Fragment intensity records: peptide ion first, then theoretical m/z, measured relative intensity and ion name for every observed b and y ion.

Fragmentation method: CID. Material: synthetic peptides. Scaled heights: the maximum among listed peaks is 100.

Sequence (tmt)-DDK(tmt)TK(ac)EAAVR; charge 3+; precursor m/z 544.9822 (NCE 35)
175.119	15	y1
273.156	4	y5^2
274.187	1	y2
345.224	17	y3
409.245	7	b3^2
416.262	30	y4
460.224	49	b2
587.361	74	y8^2
609.343	65	b6^2
644.875	84	y9^2
680.380	100	b8^2
715.410	7	y6
729.914	73	b9^2
816.457	3	y7
817.482	3	b3

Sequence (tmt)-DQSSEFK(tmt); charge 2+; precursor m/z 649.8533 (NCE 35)
345.197	75	b1
376.276	42	y1
473.256	43	b2
477.758	2	y6^2
523.344	100	y2
560.288	26	b3
652.387	1	y3
739.419	38	y4
776.362	76	b5
826.451	54	y5
923.431	30	b6
954.509	51	y6

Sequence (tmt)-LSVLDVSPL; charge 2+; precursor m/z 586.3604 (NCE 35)
229.155	46	y2
316.187	20	y3
529.355	3	b3
530.282	3	y5
642.439	3	b4
643.366	2	y6
757.466	3	b5
856.534	36	b6
943.566	100	b7

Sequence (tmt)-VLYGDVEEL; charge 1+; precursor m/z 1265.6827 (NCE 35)
442.323	12	b2
605.386	16	b3
662.407	7	b4
777.434	100	b5
824.367	1	y7
876.503	34	b6
937.451	5	y8
1005.545	52	b7
1134.588	69	b8

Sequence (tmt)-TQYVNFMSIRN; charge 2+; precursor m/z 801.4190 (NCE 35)
289.162	1	y2
331.218	7	b1
402.246	3	y3
441.219	2	y7^2
459.276	9	b2
489.278	5	y4
572.284	2	y9^2
620.318	5	y5
622.340	17	b3
636.314	4	y10^2
721.408	32	b4
735.392	100	b10^2
767.387	9	y6
835.451	16	b5
881.430	11	y7
980.498	11	y8
982.520	14	b6
1113.560	14	b7
1143.562	10	y9
1200.592	9	b8
1271.620	9	y10
1313.676	4	b9

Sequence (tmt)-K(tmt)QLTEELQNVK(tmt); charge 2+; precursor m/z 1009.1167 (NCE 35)
376.276	75	y1
475.344	37	y2
529.834	7	b5^2
587.428	56	b1
589.387	50	y3
594.355	15	b6^2
595.335	10	y8^2
650.897	22	b7^2
651.877	3	y9^2
714.927	31	b8^2
715.487	64	b2
717.446	36	y4
771.948	100	b9^2
821.482	47	b10^2
828.571	41	b3
830.530	72	y5
929.618	55	b4
959.572	65	y6
1058.661	69	b5
1088.615	25	y7
1187.704	79	b6
1189.663	46	y8
1300.788	42	b7
1302.747	39	y9
1428.846	51	b8
1430.805	47	y10
1542.889	57	b9
1641.958	75	b10

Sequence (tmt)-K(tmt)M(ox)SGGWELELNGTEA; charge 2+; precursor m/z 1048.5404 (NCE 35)
587.428	13	b1
604.294	3	y6
625.834	17	b7^2
682.376	17	b8^2
733.336	10	y7
734.464	7	b2
746.897	67	b9^2
803.439	37	b10^2
846.420	20	y8
860.461	90	b11^2
888.971	23	b12^2
935.538	3	b5
939.495	43	b13^2
1004.017	100	b14^2
1121.618	7	b6
1250.660	17	b7
1362.617	3	y13
1363.744	13	b8
1492.787	17	b9
1605.871	10	b10

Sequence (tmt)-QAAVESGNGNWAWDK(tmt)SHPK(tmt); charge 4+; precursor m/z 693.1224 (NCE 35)
237.168	2	y2^2
305.697	4	y3^2
349.213	3	y4^2
352.231	15	y5^3
358.229	5	b1
376.276	18	y1
390.573	3	y6^3
429.266	10	b2
452.599	2	y7^3
473.328	100	y2
476.278	6	y8^3
500.303	20	b3
527.842	22	y5^2
538.305	16	y9^3
576.319	10	y10^3
585.356	22	y6^2
595.326	11	y11^3
599.371	30	b4
610.387	8	y3
633.341	27	y12^3
652.348	19	y13^3
678.395	46	y7^2
681.358	25	y14^3
697.419	3	y4
713.914	64	y8^2
724.373	5	y15^3
728.414	31	b5
757.395	36	y16^3
766.387	31	b17^3
781.075	6	y17^3
798.738	3	b18^3
804.754	7	y18^3
806.954	25	y9^2
815.446	12	b6
863.975	7	y10^2
872.468	18	b7
892.486	15	y11^2
949.507	5	y12^2
978.018	4	y13^2
986.510	6	b8
1021.534	8	y14^2
1037.031	5	b15^2
1043.532	5	b9
1054.677	1	y5
1080.547	7	b16^2
1086.055	2	y15^2
1135.590	1	y16^2
1149.077	2	b17^2
1157.575	13	b10
1343.654	1	b11
1414.691	2	b12
1715.797	3	b14

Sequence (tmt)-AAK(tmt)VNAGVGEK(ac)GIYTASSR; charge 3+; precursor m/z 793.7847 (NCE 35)
262.151	1	y2
301.207	5	b1
349.183	4	y3
365.255	14	b3^2
372.244	5	b2
399.211	4	y7^2
414.789	15	b4^2
420.220	7	y4
471.810	56	b5^2
507.329	39	b6^2
512.775	4	y9^2
521.268	21	y5
535.840	100	b7^2
577.296	4	y10^2
585.374	70	b8^2
605.807	6	y11^2
613.885	28	b9^2
655.341	2	y12^2
678.406	79	b10^2
683.852	2	y13^2
684.331	50	y6
719.370	3	y14^2
729.502	14	b3
763.459	85	b11^2
776.392	6	y15^2
797.415	2	y7
825.926	4	y16^2
828.571	6	b4
848.512	63	b13^2
854.437	72	y8
930.043	26	b14^2
942.614	11	b5
980.567	12	b15^2
1004.555	9	y17^2
1013.651	12	b6
1016.086	7	b16^2
1024.542	43	y9
1040.073	20	y18^2
1059.602	5	b17^2
1070.672	12	b7
1103.118	24	b18^2
1153.585	15	y10
1169.741	15	b8
1210.606	69	y11
1226.762	3	b9
1309.675	7	y12
1355.805	6	b10
1366.696	18	y13
1437.733	8	y14
1551.776	7	y15
1650.845	3	y16